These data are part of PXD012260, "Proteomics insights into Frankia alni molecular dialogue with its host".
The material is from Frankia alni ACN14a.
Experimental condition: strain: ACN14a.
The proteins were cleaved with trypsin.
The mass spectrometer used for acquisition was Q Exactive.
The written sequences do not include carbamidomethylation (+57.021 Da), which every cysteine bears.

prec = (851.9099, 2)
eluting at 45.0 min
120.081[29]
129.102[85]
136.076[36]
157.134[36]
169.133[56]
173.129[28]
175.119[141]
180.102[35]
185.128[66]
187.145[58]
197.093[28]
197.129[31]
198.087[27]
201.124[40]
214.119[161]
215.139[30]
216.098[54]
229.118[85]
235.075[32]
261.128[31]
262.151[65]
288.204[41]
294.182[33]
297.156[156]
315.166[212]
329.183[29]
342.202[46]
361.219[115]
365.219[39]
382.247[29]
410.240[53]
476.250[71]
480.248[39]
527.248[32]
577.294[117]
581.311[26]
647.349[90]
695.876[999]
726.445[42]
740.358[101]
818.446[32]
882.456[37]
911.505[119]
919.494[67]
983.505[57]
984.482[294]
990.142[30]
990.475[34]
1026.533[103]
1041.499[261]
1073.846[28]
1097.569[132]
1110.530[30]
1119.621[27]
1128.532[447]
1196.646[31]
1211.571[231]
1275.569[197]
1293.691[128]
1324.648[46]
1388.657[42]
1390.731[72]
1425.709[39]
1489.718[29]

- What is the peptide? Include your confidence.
  VNTLM(ox)SGPFYTDVSR
Confidence in the match: 99%

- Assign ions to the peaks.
  - y1, 175.119
- y2, 262.151
- y3, 361.219
- y4, 476.250
- y5, 577.294
- y6, 740.358
- y8, 984.482
- y9, 1041.499
- y10, 1128.532
- y11, 1275.569
- y12, 1388.657
- b2, 214.119
- b3, 315.166
- y10-H2O, 1110.530
- y11-CH4SO, 1211.571
- y12-CH4SO, 1324.648
- y13-CH4SO, 1425.709
- b2-NH3, 197.093
- b3-H2O, 297.156
- b4-H2O, 410.240
- int. TL-CO, 187.145
- int. TL-H2O, 197.129
- int. NT-H2O, 198.087
- int. TL, 215.139
- int. NT, 216.098
- int. M(ox)S, 235.075
- int. LM(ox), 261.128
- int. NTL, 329.183
- immonium F, 120.081
- immonium Y, 136.076
Probable co-eluting peptide: LAEPPVADGQGGPNLLR/2 at m/z 852.46, with b2 185.128, y2 288.204, y9 911.505, y10 1026.533, y11 1097.569, y12 1196.646, y13 1293.691